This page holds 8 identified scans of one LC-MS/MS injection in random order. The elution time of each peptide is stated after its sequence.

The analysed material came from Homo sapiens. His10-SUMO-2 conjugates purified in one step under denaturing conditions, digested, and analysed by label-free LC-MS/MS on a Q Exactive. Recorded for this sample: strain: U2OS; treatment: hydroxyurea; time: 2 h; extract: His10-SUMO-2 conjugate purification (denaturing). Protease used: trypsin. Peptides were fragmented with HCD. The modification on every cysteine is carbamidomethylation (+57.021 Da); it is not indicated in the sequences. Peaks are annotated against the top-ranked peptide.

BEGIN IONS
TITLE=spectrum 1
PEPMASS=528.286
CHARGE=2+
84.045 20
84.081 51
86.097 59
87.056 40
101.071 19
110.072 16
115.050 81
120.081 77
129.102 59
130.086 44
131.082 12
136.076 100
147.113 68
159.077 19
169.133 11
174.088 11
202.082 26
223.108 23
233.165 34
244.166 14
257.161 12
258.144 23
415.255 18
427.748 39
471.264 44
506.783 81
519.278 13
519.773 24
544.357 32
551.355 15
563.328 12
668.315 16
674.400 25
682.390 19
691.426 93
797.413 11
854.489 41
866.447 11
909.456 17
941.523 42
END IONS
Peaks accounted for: 84.045 imm(Q-NH3), 84.081 imm(K-NH3), 86.097 imm(L/I), 87.056 a1, 101.071 imm(Q), 115.050 b1, 120.081 imm(F), 129.102 y1-H2O, 130.086 y1-NH3, 136.076 imm(Y), 147.113 y1, 174.088 a2, 202.082 b2, 257.161 y2-H2O, 258.144 y2-NH3, 427.748 y6^2+, 471.264 y7^2+, 519.278 precursor-H2O^2+, 519.773 precursor-NH3^2+, 544.357 y4, 668.315 b5, 674.400 y5-NH3, 691.426 y5, 854.489 y6, 909.456 b7, 941.523 y7
Putative IDs:
1) (carb)-ASYFRIQK, confident, 99%
RT: 49.1 min

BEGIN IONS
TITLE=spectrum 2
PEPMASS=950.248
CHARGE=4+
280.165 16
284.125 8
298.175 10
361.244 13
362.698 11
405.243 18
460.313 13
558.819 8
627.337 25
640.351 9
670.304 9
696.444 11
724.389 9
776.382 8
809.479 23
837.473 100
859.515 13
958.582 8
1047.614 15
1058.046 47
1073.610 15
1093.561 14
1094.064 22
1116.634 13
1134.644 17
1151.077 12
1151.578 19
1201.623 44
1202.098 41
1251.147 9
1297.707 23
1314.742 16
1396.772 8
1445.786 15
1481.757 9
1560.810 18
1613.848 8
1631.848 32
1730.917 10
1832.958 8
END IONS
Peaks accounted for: 280.165 internal PLS-H2O, 284.125 internal DAP, 298.175 internal PLS, 361.244 y3, 362.698 b6^2+, 460.313 y4, 558.819 b10-H2O^2+, 627.337 b5, 640.351 b11-H2O^2+, 696.444 y6, 724.389 b6, 809.479 a7, 837.473 b7, 958.582 y8, 1047.614 b9, 1058.046 y19^2+, 1073.610 y9, 1093.561 y20^2+, 1094.064 y20^2+ 13C, 1116.634 b10-H2O, 1134.644 b10, 1151.077 y21^2+, 1151.578 y21^2+ 13C, 1297.707 b11, 1314.742 y11, 1396.772 b12, 1445.786 y12, 1560.810 y13, 1613.848 y14-H2O, 1631.848 y14, 1730.917 y15
Putative IDs:
1) LGRWNPLPLSYVTDAPDATVADMLQDVYHVVTLK, confident, 99%
RT: 102.3 min

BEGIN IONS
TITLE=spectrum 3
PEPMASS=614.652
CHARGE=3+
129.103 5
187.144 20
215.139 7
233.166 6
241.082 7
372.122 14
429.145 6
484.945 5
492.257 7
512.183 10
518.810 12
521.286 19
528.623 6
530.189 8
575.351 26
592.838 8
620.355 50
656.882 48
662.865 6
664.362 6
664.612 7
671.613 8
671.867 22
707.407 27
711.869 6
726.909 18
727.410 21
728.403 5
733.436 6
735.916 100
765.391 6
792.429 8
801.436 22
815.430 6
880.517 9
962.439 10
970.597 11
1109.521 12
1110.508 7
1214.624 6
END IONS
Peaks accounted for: 129.103 y1-H2O, 241.082 b2, 372.122 b3, 429.145 b4, 512.183 b5-H2O, 518.810 y8^2+, 521.286 y4, 530.189 b5, 575.351 y9^2+, 620.355 y5, 656.882 y10^2+, 707.407 y11^2+, 726.909 y12-H2O^2+, 727.410 y12-NH3^2+, 733.436 y6, 735.916 y12^2+, 792.429 y13-H2O^2+, 801.436 y13^2+, 880.517 y7, 962.439 b8, 1109.521 b9
Putative IDs:
1) (pyro)-QEMGTYLRFIVSRMK, confident, 99%
RT: 86.9 min

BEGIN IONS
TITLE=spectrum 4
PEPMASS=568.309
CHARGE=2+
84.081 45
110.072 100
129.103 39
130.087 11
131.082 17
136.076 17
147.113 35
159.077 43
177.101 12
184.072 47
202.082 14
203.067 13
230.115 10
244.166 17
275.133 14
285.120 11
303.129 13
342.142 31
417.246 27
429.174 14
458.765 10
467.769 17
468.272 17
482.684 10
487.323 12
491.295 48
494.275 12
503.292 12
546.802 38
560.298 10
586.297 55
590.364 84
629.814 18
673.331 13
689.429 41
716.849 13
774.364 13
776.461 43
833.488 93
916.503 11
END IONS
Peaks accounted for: 84.081 imm(K-NH3), 129.103 y1-H2O, 130.087 y1-NH3, 131.082 internal TG-CO, 147.113 y1, 159.077 internal TG, 184.072 b2-H2O, 202.082 b2, 230.115 internal ATG, 275.133 a3, 285.120 b3-H2O, 303.129 b3, 342.142 b4-H2O, 417.246 y8^2+, 429.174 b5-H2O, 458.765 y9-H2O^2+, 467.769 y9^2+, 468.272 y9^2+ 13C, 491.295 y4, 494.275 y10-H2O^2+, 503.292 y10^2+, 590.364 y5, 689.429 y6, 776.461 y7, 833.488 y8
Putative IDs:
1) (carb)-SATGSVVSTRK, confident, 99%
RT: 21.3 min

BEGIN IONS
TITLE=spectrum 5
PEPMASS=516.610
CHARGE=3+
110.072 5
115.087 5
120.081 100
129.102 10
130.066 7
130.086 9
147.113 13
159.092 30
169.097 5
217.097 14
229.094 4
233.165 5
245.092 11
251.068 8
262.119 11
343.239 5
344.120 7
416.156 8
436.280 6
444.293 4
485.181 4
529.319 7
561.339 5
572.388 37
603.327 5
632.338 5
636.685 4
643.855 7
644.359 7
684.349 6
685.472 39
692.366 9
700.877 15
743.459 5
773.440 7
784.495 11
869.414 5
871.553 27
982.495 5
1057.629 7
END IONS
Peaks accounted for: 120.081 imm(F), 129.102 y1-H2O, 130.086 y1-NH3, 147.113 y1, 159.092 imm(W), 229.094 internal NN, 245.092 b2-NH3, 262.119 b2, 343.239 y6^2+, 344.120 internal NND, 416.156 internal NDW, 436.280 y7^2+, 529.319 y8^2+, 572.388 y5, 643.855 y10^2+, 644.359 y10^2+ 13C, 685.472 y6, 692.366 y11-NH3^2+, 700.877 y11^2+, 871.553 y7, 1057.629 y8
Putative IDs:
1) FNNDWWIGRLVK, confident, 99%
RT: 73.7 min

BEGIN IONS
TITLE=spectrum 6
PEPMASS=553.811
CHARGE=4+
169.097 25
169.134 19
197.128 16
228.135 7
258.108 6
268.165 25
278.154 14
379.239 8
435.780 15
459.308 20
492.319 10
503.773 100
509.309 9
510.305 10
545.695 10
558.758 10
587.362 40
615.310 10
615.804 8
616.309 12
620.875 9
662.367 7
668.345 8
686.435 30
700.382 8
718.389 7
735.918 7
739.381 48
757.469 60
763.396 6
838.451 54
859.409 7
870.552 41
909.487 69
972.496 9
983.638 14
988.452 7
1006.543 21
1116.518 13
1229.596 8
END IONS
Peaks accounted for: 228.135 b2, 379.239 y7^2+, 435.780 y8^2+, 459.308 y4, 492.319 y9^2+, 587.362 y5, 615.310 b10^2+, 620.875 y11^2+, 662.367 y17^3+, 686.435 y6, 700.382 y18^3+, 735.918 y13^2+, 757.469 y7, 870.552 y8, 972.496 b8, 983.638 y9, 1229.596 b10
Putative IDs:
1) INARWTTEEQLLAVQGVRK, confident, 99%
RT: 56.4 min

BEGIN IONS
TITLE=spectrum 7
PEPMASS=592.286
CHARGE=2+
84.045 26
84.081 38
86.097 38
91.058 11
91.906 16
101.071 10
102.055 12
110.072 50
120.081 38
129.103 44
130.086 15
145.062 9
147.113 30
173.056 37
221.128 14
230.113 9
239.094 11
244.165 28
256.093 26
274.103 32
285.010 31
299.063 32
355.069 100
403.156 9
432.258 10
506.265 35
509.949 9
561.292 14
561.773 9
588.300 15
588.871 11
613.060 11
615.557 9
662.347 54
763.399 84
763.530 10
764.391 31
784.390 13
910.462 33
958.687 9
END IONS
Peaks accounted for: 84.045 imm(E-H2O), 84.081 imm(K-NH3), 102.055 imm(E), 120.081 imm(F), 129.103 y1-H2O, 130.086 y1-NH3, 145.062 a1, 147.113 y1, 173.056 b1, 256.093 b2-H2O, 274.103 b2, 432.258 y3, 506.265 y8^2+, 662.347 y5, 763.399 y6, 910.462 y7
Putative IDs:
1) (carb)-ETFTTEERK, confident, 99%
RT: 28.5 min

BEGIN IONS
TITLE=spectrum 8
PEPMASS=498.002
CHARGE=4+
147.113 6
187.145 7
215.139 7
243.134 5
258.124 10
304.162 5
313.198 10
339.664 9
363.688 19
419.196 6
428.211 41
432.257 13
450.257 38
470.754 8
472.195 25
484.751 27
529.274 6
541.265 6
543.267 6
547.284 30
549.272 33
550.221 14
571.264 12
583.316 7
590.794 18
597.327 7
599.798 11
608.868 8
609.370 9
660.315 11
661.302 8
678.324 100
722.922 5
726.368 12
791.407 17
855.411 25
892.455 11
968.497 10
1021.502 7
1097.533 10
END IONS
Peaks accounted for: 147.113 y1, 187.145 internal TI-CO, 215.139 internal TI, 243.134 internal EL, 313.198 b2, 339.664 y5^2+, 363.688 b5^2+, 428.211 b6^2+, 432.257 y3, 450.257 b3, 484.751 b7^2+, 529.274 y4-H2O, 547.284 y4, 549.272 b8^2+, 590.794 b9-H2O^2+, 597.327 b4, 599.798 b9^2+, 660.315 y5-H2O, 661.302 y5-NH3, 678.324 y5, 726.368 b5, 791.407 y6, 855.411 b6, 892.455 y7, 968.497 b7, 1021.502 y8, 1097.533 b8
Putative IDs:
1) (carb)-LRHFEELETIMDREK, confident, 99%
RT: 70.5 min